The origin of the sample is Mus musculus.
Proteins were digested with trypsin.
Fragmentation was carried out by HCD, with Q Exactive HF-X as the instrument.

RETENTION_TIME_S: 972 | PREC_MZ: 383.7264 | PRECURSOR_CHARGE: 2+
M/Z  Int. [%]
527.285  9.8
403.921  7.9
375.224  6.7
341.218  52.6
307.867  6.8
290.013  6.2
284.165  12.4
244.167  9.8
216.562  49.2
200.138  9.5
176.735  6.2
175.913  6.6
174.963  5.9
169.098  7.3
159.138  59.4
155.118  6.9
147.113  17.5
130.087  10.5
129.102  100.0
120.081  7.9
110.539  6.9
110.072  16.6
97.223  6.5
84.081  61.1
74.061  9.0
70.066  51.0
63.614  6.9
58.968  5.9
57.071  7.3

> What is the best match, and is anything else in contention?
KAPEPPK (probable, 85%); else something else (unlikely, 15%)

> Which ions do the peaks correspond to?
70.066: imm P | 84.081: imm K-NH3 | 129.102: y1-H2O | 130.087: y1-NH3 | 147.113: y1 | 200.138: b2 | 244.167: y2 | 284.165: y5++ | 341.218: y3

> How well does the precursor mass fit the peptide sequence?
Calc. m/z 383.7265, error -0.3 ppm.